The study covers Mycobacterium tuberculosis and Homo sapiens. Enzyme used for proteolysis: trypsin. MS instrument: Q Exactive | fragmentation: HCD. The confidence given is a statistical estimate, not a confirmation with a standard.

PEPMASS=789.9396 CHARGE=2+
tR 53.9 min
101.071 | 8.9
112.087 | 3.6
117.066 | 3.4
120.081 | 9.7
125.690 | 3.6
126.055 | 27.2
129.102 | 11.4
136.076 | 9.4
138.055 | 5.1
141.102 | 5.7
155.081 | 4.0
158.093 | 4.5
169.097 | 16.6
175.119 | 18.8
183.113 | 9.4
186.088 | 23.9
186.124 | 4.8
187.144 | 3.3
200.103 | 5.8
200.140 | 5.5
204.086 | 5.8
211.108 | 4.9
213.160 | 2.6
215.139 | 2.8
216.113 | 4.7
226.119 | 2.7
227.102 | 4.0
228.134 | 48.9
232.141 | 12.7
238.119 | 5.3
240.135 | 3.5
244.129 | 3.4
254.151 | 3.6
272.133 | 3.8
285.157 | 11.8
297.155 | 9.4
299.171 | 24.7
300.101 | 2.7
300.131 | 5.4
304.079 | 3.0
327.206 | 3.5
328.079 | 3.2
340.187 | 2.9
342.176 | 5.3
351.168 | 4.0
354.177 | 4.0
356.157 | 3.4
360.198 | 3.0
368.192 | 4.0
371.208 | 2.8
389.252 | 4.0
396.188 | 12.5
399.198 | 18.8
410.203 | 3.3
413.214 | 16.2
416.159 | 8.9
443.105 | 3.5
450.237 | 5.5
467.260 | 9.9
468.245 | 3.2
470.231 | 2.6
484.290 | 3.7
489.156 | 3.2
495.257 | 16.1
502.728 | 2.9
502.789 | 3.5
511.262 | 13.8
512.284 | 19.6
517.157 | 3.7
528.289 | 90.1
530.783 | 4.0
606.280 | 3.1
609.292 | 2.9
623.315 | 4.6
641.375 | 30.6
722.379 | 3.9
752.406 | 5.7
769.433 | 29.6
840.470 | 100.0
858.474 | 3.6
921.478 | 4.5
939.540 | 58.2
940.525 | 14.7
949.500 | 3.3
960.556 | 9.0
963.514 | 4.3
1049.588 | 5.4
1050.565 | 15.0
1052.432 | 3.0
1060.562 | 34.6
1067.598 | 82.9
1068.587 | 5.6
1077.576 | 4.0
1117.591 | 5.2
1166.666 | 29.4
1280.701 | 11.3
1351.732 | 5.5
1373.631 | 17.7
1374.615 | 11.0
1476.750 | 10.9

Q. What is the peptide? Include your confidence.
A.
1. INANVQVAQLPAQGR	99%

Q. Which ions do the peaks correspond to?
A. 175.119 (y1); 232.141 (y2); 360.198 (y3); 528.289 (y5); 641.375 (y6); 769.433 (y7); 840.470 (y8); 939.540 (y9); 1067.598 (y10); 1166.666 (y11); 1280.701 (y12); 1351.732 (y13); 228.134 (b2); 299.171 (b3); 413.214 (b4); 512.284 (b5); 158.093 (y1-NH3); 511.262 (y5-NH3); 752.406 (y7-NH3); 1050.565 (y10-NH3); 211.108 (b2-NH3); 396.188 (b4-NH3); 495.257 (b5-NH3); 623.315 (b6-NH3); 722.379 (b7-NH3); 921.478 (b9-NH3); 200.140 (a2); 484.290 (a5); 141.102 (internal-PA-CO); 169.097 (internal-PA); 186.088 (internal-NA); 200.103 (internal-AQ); 285.157 (internal-ANV); 297.155 (internal-PAQ); 300.131 (internal-NAN); 327.206 (internal-VQV); 342.176 (internal-NVQ); 354.177 (internal-PAQG); 399.198 (internal-NANV); 101.071 (Imm-Q); 112.087 (Imm-R-NH3)

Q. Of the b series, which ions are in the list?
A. b2, b3, b4 and b5.